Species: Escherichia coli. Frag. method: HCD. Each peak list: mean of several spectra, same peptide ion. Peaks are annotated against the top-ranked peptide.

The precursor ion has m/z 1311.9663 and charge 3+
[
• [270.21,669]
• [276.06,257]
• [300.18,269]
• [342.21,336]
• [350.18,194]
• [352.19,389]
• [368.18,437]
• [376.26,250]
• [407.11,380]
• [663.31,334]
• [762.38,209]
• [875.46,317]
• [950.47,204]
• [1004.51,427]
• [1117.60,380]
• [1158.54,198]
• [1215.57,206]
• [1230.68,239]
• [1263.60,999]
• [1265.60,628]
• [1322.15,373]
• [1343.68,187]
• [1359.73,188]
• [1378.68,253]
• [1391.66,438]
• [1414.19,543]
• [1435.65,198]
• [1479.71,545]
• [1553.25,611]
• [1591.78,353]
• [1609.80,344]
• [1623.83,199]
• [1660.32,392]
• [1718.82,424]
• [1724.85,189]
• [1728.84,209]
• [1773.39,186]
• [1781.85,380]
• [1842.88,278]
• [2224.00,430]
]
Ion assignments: 950.47: y9, 1158.54: y21^2, 1215.57: b22^2, 1263.60: y12, 1265.60: y23^2, 1322.15: y24^2, 1378.68: y25^2, 1391.66: y13, 1414.19: y26^2, 1479.71: y27^2, 1553.25: y28^2, 1591.78: y15, 1609.80: y29^2, 1660.32: y30^2, 1724.85: y31^2, 1728.84: y16, 1842.88: y17
Candidate: AQ(deam)GIN(deam)ETLFMALITLESQENHSIQPSELSC(cam)ALGSSR
Certainty: fairly confident
Protein's organism: Escherichia coli | Order taken from the database: A1-N5, T14-L15, E16-E19, P25-E27, L28-R36